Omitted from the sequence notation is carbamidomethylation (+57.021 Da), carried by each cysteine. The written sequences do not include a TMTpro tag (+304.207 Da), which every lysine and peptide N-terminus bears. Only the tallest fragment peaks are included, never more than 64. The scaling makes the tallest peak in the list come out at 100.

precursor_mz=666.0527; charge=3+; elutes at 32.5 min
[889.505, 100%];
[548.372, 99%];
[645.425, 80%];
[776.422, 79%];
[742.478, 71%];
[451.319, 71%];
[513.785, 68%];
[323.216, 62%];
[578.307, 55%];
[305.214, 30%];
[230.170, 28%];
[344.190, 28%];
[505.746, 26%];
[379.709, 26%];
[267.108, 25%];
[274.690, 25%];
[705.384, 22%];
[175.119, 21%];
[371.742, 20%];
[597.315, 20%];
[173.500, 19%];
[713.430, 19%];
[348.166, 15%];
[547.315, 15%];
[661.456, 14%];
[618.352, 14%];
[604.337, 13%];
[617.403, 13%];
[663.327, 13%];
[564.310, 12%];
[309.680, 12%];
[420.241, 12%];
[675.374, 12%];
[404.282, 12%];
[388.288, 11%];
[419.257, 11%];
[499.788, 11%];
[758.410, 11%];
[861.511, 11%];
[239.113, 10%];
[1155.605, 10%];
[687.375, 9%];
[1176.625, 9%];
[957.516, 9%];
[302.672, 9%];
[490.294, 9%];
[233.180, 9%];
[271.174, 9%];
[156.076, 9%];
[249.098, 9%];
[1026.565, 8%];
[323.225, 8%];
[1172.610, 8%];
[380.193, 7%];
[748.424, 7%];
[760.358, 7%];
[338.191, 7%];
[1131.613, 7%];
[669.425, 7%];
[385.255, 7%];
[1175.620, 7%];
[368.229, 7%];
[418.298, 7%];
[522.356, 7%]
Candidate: NQASAIHEVPPPK [99%]
Calculated monoisotopic mass: 1995.1399 Da
Precursor error: -1.8 ppm
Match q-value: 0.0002
Precursor neutral mass: 1995.136 Da
Ions assigned:
y1+: 451.319
y2+: 548.372
y2++: 274.690
y3+: 645.425
y3++: 323.216
y4+: 742.478
y4++: 371.742
b1+: 419.257
b2+: 547.315
b3+: 618.352
b4+: 705.384
b5+: 776.422
b6+: 889.505
b7+: 1026.565
b7++: 513.785
b8+: 1155.605
b8++: 578.307
b4-H2O+: 687.375
b5-H2O+: 758.410
a5+: 748.424
a6+: 861.511
internal HE-CO: 239.113
internal HE-H2O: 249.098
internal HE: 267.108
internal IHE: 380.193
whole tag: 305.214

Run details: Organism of origin: Rattus norvegicus. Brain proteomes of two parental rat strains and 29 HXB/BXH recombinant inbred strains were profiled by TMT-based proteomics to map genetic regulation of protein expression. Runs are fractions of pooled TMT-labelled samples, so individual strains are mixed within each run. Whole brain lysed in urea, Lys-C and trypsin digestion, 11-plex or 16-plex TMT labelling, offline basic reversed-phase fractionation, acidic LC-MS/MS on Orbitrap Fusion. Sample details: material: whole brain. Protein cleavage by trypsin. MS/MS on Orbitrap Fusion, fragmentation by HCD.